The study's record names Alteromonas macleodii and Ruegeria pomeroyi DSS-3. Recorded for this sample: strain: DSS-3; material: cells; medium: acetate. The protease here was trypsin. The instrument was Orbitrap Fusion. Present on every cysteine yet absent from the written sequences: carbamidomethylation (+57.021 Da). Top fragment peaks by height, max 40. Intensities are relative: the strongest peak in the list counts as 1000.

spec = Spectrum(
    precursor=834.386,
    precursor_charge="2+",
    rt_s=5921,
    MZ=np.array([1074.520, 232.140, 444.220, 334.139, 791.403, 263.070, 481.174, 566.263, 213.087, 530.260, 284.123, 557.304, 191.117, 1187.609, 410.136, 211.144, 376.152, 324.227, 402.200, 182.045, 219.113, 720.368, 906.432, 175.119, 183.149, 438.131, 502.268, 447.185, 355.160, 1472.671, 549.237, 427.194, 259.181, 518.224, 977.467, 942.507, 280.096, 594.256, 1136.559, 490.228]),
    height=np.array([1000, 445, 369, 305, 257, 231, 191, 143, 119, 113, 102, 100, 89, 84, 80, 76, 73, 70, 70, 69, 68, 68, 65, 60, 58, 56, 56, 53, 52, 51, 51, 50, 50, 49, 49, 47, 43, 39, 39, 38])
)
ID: AFDM[+15.9949]LPADAYLPDGR, probability 99%
Elemental formula: C74H110N18O24S; Monoisotopic mass: 1666.7661 Da; Share of listed intensity explained: 86%; Cleavages seen: 12 of 14; Source protein: Alkyl hydroperoxide reductase C (SPO3383, Q5LN29); Taxon: Ruegeria pomeroyi; Neutral mass: 1666.757 Da
Peak assignments:
1074.520 y10
232.140 y2
444.220 y4
334.139 b3
791.403 y7
263.070 internal DM[+15.9949]
481.174 b4
566.263 a5
213.087 internal PD
530.260 b5-64
284.123 internal PAD
557.304 y5
191.117 a2
1187.609 y11
410.136 internal FDM[+15.9949]
211.144 internal LP
376.152 internal DM[+15.9949]L
219.113 b2
720.368 y6
906.432 y8
175.119 y1
183.149 internal LP-28
355.160 internal PADA
427.194 y4-17
518.224 internal PADAY
977.467 y9
594.256 b5